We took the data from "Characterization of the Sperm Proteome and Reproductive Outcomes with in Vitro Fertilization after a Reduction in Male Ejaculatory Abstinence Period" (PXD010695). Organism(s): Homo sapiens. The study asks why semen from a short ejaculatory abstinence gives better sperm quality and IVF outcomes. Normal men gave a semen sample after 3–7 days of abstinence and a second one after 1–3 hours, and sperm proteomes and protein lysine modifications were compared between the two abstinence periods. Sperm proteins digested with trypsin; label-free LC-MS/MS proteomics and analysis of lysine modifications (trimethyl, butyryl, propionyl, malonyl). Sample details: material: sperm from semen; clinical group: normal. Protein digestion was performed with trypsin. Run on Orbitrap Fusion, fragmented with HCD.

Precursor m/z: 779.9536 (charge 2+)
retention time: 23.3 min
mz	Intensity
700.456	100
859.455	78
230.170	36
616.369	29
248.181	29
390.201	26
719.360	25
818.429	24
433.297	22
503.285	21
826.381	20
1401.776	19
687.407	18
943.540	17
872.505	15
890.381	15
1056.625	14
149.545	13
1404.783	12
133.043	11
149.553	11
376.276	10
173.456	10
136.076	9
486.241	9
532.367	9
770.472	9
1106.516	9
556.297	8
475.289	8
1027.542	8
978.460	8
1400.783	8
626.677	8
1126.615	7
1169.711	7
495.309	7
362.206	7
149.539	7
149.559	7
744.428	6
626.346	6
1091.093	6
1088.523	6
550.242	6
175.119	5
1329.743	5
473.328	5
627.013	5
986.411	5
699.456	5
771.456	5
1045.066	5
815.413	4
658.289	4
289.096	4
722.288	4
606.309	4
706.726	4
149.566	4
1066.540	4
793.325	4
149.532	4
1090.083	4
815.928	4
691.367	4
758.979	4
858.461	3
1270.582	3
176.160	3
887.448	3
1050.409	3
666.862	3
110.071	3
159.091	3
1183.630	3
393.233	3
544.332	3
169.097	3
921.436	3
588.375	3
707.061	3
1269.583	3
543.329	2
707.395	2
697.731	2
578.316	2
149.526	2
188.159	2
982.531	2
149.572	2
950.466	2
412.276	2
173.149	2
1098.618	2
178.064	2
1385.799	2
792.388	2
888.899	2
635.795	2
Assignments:
y1 376.276
y2 433.297
y3 532.367
y5 700.456
y7 872.505
y8 943.540
y9 1056.625
y10 1169.711
b1 390.201
b2 503.285
b3 616.369
b4 687.407
b5 744.428
b6 859.455
b8 1027.542
b9 1126.615
b10 1183.630
a1 362.206
a2 475.289
a3 588.375
a9 1098.618
PA internal 169.097
C(cam) immonium 133.043
cleaved tag 230.170
Possible identities:
* [TMT6plex]-C[Carbamidomethyl]ILAGDPAVGK[TMT6plex] (0.99)
Modifications: a TMT 6/10/11-plex tag on the N-terminus, carbamidomethylation on C1 and a TMT 6/10/11-plex tag on K11
Molecular formula: C63[13C]8H121N15[15N]2O19S
Intensity explained: 50%
Taxon: Homo sapiens
Order not shown by the fragments: P7-A8